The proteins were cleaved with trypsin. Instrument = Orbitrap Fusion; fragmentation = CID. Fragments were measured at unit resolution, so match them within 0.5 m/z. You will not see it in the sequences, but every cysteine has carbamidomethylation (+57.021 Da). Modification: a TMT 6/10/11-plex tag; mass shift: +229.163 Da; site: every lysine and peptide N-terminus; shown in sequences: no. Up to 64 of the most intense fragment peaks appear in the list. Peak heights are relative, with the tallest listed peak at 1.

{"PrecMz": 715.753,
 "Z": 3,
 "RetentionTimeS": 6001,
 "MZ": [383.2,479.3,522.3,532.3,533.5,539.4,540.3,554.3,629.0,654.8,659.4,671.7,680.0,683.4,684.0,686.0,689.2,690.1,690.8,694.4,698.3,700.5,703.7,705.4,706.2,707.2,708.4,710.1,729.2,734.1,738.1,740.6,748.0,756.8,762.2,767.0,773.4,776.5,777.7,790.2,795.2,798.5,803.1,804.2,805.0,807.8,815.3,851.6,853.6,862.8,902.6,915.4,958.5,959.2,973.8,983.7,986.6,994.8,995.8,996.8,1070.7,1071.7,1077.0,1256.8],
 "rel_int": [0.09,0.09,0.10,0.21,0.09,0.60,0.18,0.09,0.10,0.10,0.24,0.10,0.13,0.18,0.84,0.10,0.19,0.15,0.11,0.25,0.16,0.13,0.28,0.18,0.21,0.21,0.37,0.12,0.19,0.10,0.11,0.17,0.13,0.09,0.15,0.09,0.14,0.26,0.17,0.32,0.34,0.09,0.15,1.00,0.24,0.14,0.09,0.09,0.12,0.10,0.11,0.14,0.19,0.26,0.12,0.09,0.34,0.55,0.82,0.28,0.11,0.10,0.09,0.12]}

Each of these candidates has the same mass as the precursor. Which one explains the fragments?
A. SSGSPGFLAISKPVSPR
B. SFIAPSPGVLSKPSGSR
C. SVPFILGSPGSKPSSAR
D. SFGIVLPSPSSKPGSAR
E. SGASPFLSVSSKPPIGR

SGASPFLSVSSKPPIGR, labeled E. Matched b and y ions by option: 1 for A, 3 for B, 3 for C, 3 for D and 10 for E.

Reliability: 0.99
Fragment annotation: y5 539.4, y7 983.7, y8 1070.7, y10 1256.8, y10^2 629.0, y13^2 807.8, y16^2 915.4, b4 532.3, b6 776.5, b12^2 804.2, y5-17 522.3, b12-18^2 795.2, b4 iso1 533.5, y5 iso1 540.3